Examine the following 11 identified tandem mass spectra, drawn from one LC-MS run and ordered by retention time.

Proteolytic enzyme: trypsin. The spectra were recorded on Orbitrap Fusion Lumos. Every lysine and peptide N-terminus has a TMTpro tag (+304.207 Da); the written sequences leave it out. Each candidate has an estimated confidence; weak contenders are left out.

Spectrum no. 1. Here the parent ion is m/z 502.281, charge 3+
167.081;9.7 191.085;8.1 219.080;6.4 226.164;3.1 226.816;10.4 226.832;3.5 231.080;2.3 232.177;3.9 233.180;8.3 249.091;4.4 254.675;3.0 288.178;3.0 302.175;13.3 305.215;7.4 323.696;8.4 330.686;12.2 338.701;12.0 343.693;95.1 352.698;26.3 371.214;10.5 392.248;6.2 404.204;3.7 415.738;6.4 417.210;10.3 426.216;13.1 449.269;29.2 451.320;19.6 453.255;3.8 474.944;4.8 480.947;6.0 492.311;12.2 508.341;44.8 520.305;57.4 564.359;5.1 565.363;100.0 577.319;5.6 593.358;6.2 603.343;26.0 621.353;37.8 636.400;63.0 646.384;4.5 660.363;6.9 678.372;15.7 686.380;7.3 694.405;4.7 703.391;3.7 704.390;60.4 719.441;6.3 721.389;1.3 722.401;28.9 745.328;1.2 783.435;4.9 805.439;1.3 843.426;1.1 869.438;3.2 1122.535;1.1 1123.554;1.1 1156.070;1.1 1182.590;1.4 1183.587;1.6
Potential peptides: {"SGATTM[Oxidation]AGGK": 0.99}
Calculated mass: 1503.8212 Da
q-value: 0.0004
Order not fixed by the main ion series: none
Fragment annotation:
y1+ +K: 451.320
y1++: 226.164
y2+ +G: 508.341
y2++: 254.675
y3+ +G: 565.363
y4+ +A: 636.400
y5+ +M[Oxidation]: 783.435
b1+ +S: 392.248
b2+ +G: 449.269
b3+ +A: 520.305
b4+ +T: 621.353
b5+ +T: 722.401
b6+ +M[Oxidation]: 869.438
y5-CH4SO+: 719.441
b4-H2O+: 603.343
b5-H2O+: 704.390
b6-CH4SO+: 805.439
a3+: 492.311
a4+: 593.358
a5+: 694.405
precursor-CH4SO+++: 480.947
internal-M[Oxidation]A-CO: 191.085
internal-M[Oxidation]A: 219.080
internal-TM[Oxidation]-H2O: 231.080
internal-TM[Oxidation]: 249.091
cleaved tag: 305.215

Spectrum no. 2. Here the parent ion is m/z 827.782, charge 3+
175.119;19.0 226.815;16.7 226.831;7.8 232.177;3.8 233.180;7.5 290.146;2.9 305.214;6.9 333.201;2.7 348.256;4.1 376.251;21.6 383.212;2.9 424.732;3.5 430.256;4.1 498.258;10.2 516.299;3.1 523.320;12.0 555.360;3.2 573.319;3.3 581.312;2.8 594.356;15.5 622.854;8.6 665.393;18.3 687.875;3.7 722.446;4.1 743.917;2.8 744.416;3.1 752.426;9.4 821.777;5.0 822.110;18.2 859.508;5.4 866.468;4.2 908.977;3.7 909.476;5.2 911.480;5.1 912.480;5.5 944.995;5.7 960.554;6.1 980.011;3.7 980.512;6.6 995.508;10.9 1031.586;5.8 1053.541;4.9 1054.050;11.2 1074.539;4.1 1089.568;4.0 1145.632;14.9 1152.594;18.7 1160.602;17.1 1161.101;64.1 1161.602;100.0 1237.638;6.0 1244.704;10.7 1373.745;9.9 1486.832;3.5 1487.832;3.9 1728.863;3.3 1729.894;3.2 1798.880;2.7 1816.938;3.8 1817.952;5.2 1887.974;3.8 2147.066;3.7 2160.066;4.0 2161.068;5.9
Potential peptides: {"AFAASNELEVNATHKDR": 0.99}
Calculated mass: 2480.3269 Da
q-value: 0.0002
Order not fixed by the main ion series: none
Fragment annotation:
y1+ +R: 175.119
y2+ +D: 290.146
y3+ +K: 722.446
y4+ +H: 859.508
y4++: 430.256
y5+ +T: 960.554
y6+ +A: 1031.586
y6++: 516.299
y7+ +N: 1145.632
y7++: 573.319
y8+ +V: 1244.704
y8++: 622.854
y9+ +E: 1373.745
y10+ +L: 1486.832
y10++: 743.917
y13+ +SNE: 1816.938
y13++: 908.977
y14+ +A: 1887.974
y15++ +A: 980.011
y16++ +F: 1053.541
b1+ +A: 376.251
b2+ +F: 523.320
b3+ +A: 594.356
b4+ +A: 665.393
b5+ +S: 752.426
b6+ +N: 866.468
b7+ +E: 995.508
b9+ +LE: 1237.638
a1+: 348.256
precursor-H2O+++: 821.777
precursor-NH3+++: 822.110
cleaved tag: 305.214
y10++ 13C: 744.416
y13++ 13C: 909.476
y15++ 13C: 980.512
y16++ 13C: 1054.050
y10+ 13C: 1487.832
y13+ 13C: 1817.952

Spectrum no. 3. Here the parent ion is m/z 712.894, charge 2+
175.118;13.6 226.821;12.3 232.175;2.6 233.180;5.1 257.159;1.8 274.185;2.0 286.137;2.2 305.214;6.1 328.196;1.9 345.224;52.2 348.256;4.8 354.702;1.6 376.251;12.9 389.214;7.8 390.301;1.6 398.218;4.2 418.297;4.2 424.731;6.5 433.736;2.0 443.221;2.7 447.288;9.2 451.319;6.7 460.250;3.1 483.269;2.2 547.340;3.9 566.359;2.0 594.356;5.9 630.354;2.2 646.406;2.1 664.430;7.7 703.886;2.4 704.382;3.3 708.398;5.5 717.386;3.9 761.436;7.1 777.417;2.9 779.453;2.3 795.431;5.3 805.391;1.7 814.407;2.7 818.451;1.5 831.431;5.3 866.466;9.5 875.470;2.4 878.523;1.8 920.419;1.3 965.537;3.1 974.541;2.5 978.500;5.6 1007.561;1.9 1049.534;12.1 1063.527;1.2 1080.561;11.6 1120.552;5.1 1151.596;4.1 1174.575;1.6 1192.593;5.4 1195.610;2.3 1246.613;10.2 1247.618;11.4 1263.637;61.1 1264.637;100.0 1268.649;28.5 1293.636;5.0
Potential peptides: {"AAFNSAVDAVR": 0.99}
Calculated mass: 1423.7744 Da
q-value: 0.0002
Order not fixed by the main ion series: none
Fragment annotation:
y1+ +R: 175.118
y2+ +V: 274.185
y3+ +A: 345.224
y4+ +D: 460.250
y6+ +AV: 630.354
y7+ +S: 717.386
y8+ +N: 831.431
y9+ +F: 978.500
y10+ +A: 1049.534
b1+ +A: 376.251
b2+ +A: 447.288
b3+ +F: 594.356
b4+ +N: 708.398
b5+ +S: 795.431
b6+ +A: 866.466
b7+ +V: 965.537
b8+ +D: 1080.561
b9+ +A: 1151.596
y2-NH3+: 257.159
y3-NH3+: 328.196
y4-NH3+: 443.221
y8-NH3+: 814.407
b5-H2O+: 777.417
b8-NH3+: 1063.527
a1+: 348.256
a3+: 566.359
precursor-H2O++: 703.886
precursor-NH3++: 704.382
internal-AVD: 286.137
cleaved tag: 305.214
Likely also present: LEVDGGVK (2+, m/z 712.93): y1+ 451.319, b2+ 547.340, b3+ 646.406, y4+ 664.430, b4+ 761.436, y5+ 779.453, b5+ 818.451, y6+ 878.523, b7+ 974.541, y7+ 1007.561

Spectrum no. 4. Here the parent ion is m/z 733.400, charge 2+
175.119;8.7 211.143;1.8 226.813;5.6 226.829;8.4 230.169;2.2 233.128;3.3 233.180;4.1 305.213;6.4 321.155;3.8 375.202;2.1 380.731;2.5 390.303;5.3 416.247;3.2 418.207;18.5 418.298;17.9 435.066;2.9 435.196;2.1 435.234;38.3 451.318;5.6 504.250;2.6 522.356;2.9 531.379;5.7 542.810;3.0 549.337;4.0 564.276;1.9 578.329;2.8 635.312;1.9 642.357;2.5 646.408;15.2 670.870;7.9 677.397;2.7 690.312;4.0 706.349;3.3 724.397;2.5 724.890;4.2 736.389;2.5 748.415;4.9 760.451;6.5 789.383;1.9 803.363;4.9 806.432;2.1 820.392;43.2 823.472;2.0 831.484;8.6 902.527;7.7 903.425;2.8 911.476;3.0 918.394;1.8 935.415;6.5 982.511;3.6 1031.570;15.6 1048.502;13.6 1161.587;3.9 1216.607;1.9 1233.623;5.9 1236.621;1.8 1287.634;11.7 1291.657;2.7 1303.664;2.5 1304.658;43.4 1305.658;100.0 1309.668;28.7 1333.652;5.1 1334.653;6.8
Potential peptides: {"LLDNAAEPYR": 0.99}
Calculated mass: 1464.7897 Da
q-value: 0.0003
Order not fixed by the main ion series: P8-Y9
Fragment annotation:
y1+ +R: 175.119
y3+ +PY: 435.234
y4+ +E: 564.276
y5+ +A: 635.312
y6+ +A: 706.349
y7+ +N: 820.392
y8+ +D: 935.415
y9+ +L: 1048.502
b1+ +L: 418.298
b2+ +L: 531.379
b3+ +D: 646.408
b4+ +N: 760.451
b5+ +A: 831.484
b6+ +A: 902.527
b7+ +E: 1031.570
y2-NH3+: 321.155
y3-NH3+: 418.207
y7-NH3+: 803.363
y8-NH3+: 918.394
a1+: 390.303
precursor-H2O++: 724.397
precursor-NH3++: 724.890
cleaved tag: 305.213
Likely also present: M[Oxidation]IQEQTMLNVADNSGAR (3+, m/z 733.37): y5+ 504.250, y7+ 690.312, y8+ 789.383, y9+ 903.425

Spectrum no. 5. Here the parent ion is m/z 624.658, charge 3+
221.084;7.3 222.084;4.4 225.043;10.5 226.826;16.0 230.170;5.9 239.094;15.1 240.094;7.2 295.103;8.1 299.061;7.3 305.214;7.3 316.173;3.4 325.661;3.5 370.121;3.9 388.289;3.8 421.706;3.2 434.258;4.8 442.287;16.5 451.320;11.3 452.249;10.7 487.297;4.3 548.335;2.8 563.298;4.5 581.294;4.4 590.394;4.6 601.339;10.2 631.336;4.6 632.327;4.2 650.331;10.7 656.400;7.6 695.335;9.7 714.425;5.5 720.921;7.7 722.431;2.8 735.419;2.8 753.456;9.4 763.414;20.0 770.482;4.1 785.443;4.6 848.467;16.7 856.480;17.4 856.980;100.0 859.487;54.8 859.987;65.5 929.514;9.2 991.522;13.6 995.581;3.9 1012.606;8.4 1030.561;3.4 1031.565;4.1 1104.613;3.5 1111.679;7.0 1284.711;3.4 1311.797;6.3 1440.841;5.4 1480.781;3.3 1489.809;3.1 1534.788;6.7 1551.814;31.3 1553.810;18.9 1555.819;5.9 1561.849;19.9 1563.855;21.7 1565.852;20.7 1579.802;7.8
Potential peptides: {"M[Oxidation]ENFTTNLNQLAR": 0.90}
Calculated mass: 1870.9532 Da
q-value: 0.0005
Order not fixed by the main ion series: T6-N7, Q10-R13
Fragment annotation:
y4+: 487.297
y5+ +N: 601.339
y6+ +L: 714.425
y8+ +TN: 929.514
y9+ +T: 1030.561
b1+ +M[Oxidation]: 452.249
b2+ +E: 581.294
b3+ +N: 695.335
b3-CH4SO+: 631.336
cleaved tag: 305.214
y9+ 13C: 1031.565

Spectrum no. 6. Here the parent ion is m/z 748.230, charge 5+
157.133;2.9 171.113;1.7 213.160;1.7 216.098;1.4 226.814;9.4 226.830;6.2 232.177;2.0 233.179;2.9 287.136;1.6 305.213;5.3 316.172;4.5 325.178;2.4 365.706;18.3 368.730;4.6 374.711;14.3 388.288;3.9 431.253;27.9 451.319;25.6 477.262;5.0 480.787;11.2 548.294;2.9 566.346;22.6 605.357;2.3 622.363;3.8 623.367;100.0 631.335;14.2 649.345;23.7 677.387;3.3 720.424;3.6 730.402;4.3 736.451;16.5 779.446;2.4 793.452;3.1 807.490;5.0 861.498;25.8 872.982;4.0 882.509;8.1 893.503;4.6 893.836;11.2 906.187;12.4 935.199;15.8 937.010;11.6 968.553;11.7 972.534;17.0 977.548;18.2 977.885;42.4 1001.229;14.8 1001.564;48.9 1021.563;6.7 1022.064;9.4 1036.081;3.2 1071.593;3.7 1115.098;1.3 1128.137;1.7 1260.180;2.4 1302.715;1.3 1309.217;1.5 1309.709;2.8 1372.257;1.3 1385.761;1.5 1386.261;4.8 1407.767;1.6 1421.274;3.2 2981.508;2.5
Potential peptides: {"GDATVLVVGADDKVETRPIVASQAIGDK": 0.90}
Calculated mass: 3736.1192 Da
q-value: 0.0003
Order not fixed by the main ion series: G1-D2, V5-L6, G9-D11, D12-Q23
Fragment annotation:
y1+ +K: 451.319
y2+ +D: 566.346
y3+ +G: 623.367
y4+ +I: 736.451
y4++: 368.730
y5+ +A: 807.490
y20+++: 893.503
b2+ +GD: 477.262
b3+ +A: 548.294
b4+ +T: 649.345
b6+ +VL: 861.498
b11+: 1302.715
b23+++: 977.548
b24+++ +A: 1001.229
y3-H2O+: 605.357
b4-H2O+: 631.335
b5-H2O+: 730.402
internal-VA: 171.113
internal-VL: 213.160
internal-SQ: 216.098
internal-ASQ: 287.136
cleaved tag: 305.213
y20+++ 13C: 893.836
b23+++ 13C: 977.885
b24+++ 13C: 1001.564

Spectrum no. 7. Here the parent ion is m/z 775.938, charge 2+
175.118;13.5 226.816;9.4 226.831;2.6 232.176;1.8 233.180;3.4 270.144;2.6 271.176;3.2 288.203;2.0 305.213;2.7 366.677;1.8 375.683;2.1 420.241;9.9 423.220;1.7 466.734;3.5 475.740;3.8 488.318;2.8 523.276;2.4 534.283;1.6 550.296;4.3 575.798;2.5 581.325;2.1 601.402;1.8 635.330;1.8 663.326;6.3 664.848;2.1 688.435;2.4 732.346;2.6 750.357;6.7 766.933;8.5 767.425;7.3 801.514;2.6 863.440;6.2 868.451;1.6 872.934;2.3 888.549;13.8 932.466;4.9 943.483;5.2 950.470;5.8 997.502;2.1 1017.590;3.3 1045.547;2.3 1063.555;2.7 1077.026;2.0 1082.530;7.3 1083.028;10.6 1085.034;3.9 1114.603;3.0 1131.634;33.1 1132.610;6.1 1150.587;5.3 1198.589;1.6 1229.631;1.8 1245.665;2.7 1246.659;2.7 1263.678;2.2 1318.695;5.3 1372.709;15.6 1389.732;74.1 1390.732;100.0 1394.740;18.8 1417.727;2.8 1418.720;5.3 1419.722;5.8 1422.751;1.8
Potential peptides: {"DNESLSLSILR": 0.99}
Calculated mass: 1549.8636 Da
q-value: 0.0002
Order not fixed by the main ion series: none
Fragment annotation:
y1+ +R: 175.118
y2+ +L: 288.203
y4+ +SI: 488.318
y5+ +L: 601.402
y6+ +S: 688.435
y7+ +L: 801.514
y8+ +S: 888.549
y9+ +E: 1017.590
y10+ +N: 1131.634
b1+ +D: 420.241
b2+ +N: 534.283
b3+ +E: 663.326
b4+ +S: 750.357
b5+ +L: 863.440
b6+ +S: 950.470
b7+ +L: 1063.555
b8+ +S: 1150.587
b9+ +I: 1263.678
y2-NH3+: 271.176
y10-NH3+: 1114.603
b4-H2O+: 732.346
b6-H2O+: 932.466
b7-H2O+: 1045.547
b9-H2O+: 1245.665
a3+: 635.330
precursor-H2O++: 766.933
precursor-NH3++: 767.425
cleaved tag: 305.213
b9-H2O+ 13C: 1246.659

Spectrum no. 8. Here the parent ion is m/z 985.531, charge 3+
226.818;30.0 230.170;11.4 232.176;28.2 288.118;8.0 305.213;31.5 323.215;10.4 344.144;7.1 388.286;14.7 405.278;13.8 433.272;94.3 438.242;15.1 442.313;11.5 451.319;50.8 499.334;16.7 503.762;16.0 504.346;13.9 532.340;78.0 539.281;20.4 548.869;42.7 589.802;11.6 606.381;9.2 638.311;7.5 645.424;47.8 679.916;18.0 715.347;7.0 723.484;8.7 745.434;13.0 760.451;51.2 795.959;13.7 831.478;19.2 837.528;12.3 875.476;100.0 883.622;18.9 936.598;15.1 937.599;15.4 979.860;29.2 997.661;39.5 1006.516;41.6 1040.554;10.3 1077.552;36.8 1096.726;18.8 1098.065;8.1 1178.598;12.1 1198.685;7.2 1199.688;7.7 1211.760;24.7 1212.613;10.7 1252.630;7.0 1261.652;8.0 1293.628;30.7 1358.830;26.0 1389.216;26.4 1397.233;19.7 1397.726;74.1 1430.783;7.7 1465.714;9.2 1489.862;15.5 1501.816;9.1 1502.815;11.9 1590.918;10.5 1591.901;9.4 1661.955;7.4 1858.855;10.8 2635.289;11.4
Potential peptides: {"QVIDDMATDATMFDVNKK": 0.99}
Calculated mass: 2953.5711 Da
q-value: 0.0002
Order not fixed by the main ion series: none
Fragment annotation:
y1+ +K: 451.319
y2+ +K: 883.622
y2++: 442.313
y3+ +N: 997.661
y3++: 499.334
y4+ +V: 1096.726
y4++: 548.869
y5+ +D: 1211.760
y5++: 606.381
y6+ +F: 1358.830
y6++: 679.916
y7+ +M: 1489.862
y7++: 745.434
y8+ +T: 1590.918
y8++: 795.959
y9+ +A: 1661.955
y9++: 831.478
y13++: 1040.554
y14++ +D: 1098.065
y17++ +VID: 1261.652
b1+ +Q: 433.272
b2+ +V: 532.340
b3+ +I: 645.424
b4+ +D: 760.451
b5+ +D: 875.476
b6+ +M: 1006.516
b7+ +A: 1077.552
b8+ +T: 1178.598
b9+ +D: 1293.628
b11+ +AT: 1465.714
b14+ +MFD: 1858.855
b17++ +VNK: 1252.630
a1+: 405.278
a2+: 504.346
precursor-NH3+++: 979.860
internal-ATD: 288.118
internal-IDD: 344.144
cleaved tag: 305.213

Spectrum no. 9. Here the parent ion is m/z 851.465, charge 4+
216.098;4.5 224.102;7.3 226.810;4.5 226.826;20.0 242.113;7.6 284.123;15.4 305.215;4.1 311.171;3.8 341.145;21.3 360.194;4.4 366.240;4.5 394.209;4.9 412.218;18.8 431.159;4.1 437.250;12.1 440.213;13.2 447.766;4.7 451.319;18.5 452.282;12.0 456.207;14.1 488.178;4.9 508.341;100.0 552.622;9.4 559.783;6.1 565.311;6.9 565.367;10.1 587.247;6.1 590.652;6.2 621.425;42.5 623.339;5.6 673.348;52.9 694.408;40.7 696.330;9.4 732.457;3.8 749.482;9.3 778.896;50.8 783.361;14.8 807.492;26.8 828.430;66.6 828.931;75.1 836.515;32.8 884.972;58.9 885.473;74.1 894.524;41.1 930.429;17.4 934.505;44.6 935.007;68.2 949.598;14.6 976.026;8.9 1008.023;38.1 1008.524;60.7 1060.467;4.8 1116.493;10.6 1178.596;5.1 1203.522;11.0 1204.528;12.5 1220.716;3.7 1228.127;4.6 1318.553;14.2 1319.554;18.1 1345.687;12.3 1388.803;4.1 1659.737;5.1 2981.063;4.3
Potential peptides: {"DEVRPIDTDPNVLVM[Oxidation]PADGVISQLGK": 0.99}
Calculated mass: 3401.8362 Da
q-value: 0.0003
Order not fixed by the main ion series: D1-D7, T8-D9, P10-N11, P16-A17, D18-V20
Fragment annotation:
y1+ +K: 451.319
y2+ +G: 508.341
y3+ +L: 621.425
y4+ +Q: 749.482
y5+ +S: 836.515
y6+ +I: 949.598
y9+ +DGV: 1220.716
y11+ +PA: 1388.803
b7++: 565.311
b9+ +TD: 1345.687
b9++: 673.348
b11++ +PN: 778.896
b12++ +V: 828.430
b13++ +L: 884.972
b14++ +V: 934.505
b15++ +M[Oxidation]: 1008.023
y4-NH3+: 732.457
internal-SQ: 216.098
internal-PAD: 284.123
internal-PNV: 311.171
internal-PADG: 341.145
internal-LVM[Oxidation]: 360.194
internal-M[Oxidation]PAD: 431.159
internal-PADGV: 440.213
cleaved tag: 305.215
b12++ 13C: 828.931
b13++ 13C: 885.473
b14++ 13C: 935.007
b15++ 13C: 1008.524
Likely also present: FLEISPGSVDSGEFSSGDYVR (3+, m/z 851.42): y3+ 437.250, b2+ 565.367, b3+ 694.408, y6+ 696.330, y7+ 783.361, b4+ 807.492, b5+ 894.524, y8+ 930.429, y10+ 1116.493, y11+ 1203.522, y12+ 1318.553

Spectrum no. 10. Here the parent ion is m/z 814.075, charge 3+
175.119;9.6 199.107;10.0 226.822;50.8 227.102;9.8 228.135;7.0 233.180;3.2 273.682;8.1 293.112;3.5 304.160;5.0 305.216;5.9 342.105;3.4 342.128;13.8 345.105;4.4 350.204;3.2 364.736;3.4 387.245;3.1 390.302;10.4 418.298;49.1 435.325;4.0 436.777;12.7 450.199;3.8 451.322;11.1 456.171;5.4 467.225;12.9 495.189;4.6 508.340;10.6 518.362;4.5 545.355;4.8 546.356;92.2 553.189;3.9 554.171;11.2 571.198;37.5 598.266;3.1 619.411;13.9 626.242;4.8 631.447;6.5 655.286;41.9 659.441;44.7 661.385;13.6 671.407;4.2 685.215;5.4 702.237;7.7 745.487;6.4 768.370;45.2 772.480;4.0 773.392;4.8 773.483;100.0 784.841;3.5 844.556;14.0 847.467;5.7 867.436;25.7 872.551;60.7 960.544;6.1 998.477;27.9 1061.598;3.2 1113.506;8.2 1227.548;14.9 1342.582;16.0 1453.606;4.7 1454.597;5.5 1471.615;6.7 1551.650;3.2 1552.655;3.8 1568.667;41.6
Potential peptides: {"IQINVPEDNDMVLGMYER": 0.99}
Calculated mass: 2439.2099 Da
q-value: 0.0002
Order not fixed by the main ion series: none
Fragment annotation:
y1+ +R: 175.119
y2+ +E: 304.160
y3+ +Y: 467.225
y4+ +M: 598.266
y5+ +G: 655.286
y6+ +L: 768.370
y7+ +V: 867.436
y8+ +M: 998.477
y9+ +D: 1113.506
y10+ +N: 1227.548
y11+ +D: 1342.582
y12+ +E: 1471.615
y13+ +P: 1568.667
y13++: 784.841
b1+ +I: 418.298
b2+ +Q: 546.356
b3+ +I: 659.441
b4+ +N: 773.483
b5+ +V: 872.551
y3-NH3+: 450.199
y12-H2O+: 1453.606
y12-NH3+: 1454.597
y13-NH3+: 1551.650
a1+: 390.302
a2+: 518.362
a3+: 631.447
a4+: 745.487
a5+: 844.556
internal-PE-CO: 199.107
internal-PE: 227.102
internal-IN: 228.135
internal-YE: 293.112
internal-PED: 342.128
internal-DND: 345.105
internal-PEDN: 456.171
internal-PEDND: 571.198
internal-PEDNDM: 702.237
cleaved tag: 305.216
y13-NH3+ 13C: 1552.655

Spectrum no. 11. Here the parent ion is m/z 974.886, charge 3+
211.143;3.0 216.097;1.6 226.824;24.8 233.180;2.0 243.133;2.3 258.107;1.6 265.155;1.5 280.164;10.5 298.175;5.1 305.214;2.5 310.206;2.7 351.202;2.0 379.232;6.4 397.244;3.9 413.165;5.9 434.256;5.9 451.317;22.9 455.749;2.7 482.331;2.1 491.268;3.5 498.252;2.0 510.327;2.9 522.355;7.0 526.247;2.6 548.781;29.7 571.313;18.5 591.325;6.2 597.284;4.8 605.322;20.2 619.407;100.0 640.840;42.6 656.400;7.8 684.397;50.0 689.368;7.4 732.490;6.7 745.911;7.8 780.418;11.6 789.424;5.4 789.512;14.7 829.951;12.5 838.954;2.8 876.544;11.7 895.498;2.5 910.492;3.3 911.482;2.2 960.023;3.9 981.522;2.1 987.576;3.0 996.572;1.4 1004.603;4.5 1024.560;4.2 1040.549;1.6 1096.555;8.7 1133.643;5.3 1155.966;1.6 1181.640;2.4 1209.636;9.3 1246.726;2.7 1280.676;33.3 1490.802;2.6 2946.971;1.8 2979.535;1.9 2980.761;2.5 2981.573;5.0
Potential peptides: {"EHIPEADLAPLSVLEQSGLPAK": 0.99}
Calculated mass: 2921.6359 Da
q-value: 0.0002
Order not fixed by the main ion series: P4-E5
Fragment annotation:
y1+ +K: 451.317
y2+ +A: 522.355
y3+ +P: 619.407
y3++: 310.206
y4+ +L: 732.490
y5+ +G: 789.512
y6+ +S: 876.544
y7+ +Q: 1004.603
y8+ +E: 1133.643
y9+ +L: 1246.726
b1+ +E: 434.256
b2+ +H: 571.313
b3+ +I: 684.397
b5+ +PE: 910.492
b5++: 455.749
b6+ +A: 981.522
b6++: 491.268
b7+ +D: 1096.555
b7++: 548.781
b8+ +L: 1209.636
b8++: 605.322
b9+ +A: 1280.676
b9++: 640.840
b10++ +P: 689.368
b11+ +L: 1490.802
b11++: 745.911
b12++ +S: 789.424
b13++ +V: 838.954
b14++ +L: 895.498
b15++ +E: 960.023
y7-NH3+: 987.576
b12-H2O++: 780.418
b13-H2O++: 829.951
a3+: 656.400
a8+: 1181.640
internal-IP: 211.143
internal-QS: 216.097
internal-LE: 243.133
internal-EQ: 258.107
internal-PLS-H2O: 280.164
internal-PLS: 298.175
internal-PLSV: 397.244
internal-PEAD: 413.165
internal-PLSVL: 510.327
internal-PEADL: 526.247
internal-PEADLA: 597.284
cleaved tag: 305.214